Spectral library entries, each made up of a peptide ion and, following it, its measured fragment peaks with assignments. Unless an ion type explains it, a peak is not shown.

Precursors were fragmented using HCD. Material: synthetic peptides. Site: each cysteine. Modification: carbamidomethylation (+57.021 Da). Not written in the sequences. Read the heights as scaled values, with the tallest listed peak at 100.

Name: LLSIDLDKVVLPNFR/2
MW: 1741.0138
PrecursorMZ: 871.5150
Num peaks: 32
173.128 12 internal-LS-28
175.118 15 y1
199.180 42 a2
201.123 18 internal-LS
227.175 45 b2
229.119 11 internal-ID
244.128 8 internal-DK
296.197 32 b3-18
314.207 42 b3
316.149 30 internal-SID
342.202 9 internal-IDL
429.236 20 internal-LSID
516.257 14 y4-17
524.307 13 b5-18
533.282 100 y4
542.320 25 b5
646.367 61 y5
658.373 13 y11(2+)
714.915 13 y12(2+)
745.435 88 y6
758.429 39 y13(2+)
758.932 42 y13(2+) isotope
814.973 15 y14(2+)
844.504 79 y7
862.505 11 precursor-18(2+)
972.598 55 y8
997.586 20 b9
1087.628 60 y9
1096.662 14 b10
1200.711 32 y10
1315.739 55 y11
1515.851 21 y13
Confidence: very strong

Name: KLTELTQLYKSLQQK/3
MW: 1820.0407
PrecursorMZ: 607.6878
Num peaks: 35
129.102 100 y1-18
130.087 8 y1-17
136.076 17 Imm-Y
147.113 10 y1
197.129 8 internal-LT-18
203.103 8 internal-TE-28
215.139 10 internal-LT
224.176 5 b2-18
230.114 8 internal-TQ
231.097 23 internal-TE
242.186 7 b2
257.161 9 y2-18
258.144 14 y2-17
275.171 8 y2
292.166 5 internal-YK
326.170 13 internal-LTE-18
343.195 8 internal-LTQ
344.181 13 internal-LTE
385.220 9 y3-18
386.204 10 y3-17
403.233 5 y3
516.316 6 y4
568.323 5 y9(2+)
585.357 8 b5
586.319 5 y5-17
603.346 28 y5
618.851 6 y10(2+)
675.394 4 y11(2+)
731.443 19 y6
790.439 8 y13(2+)
814.468 8 b7
894.505 19 y7
927.552 4 b8
1007.589 10 y8
1236.694 6 y10
Confidence: very strong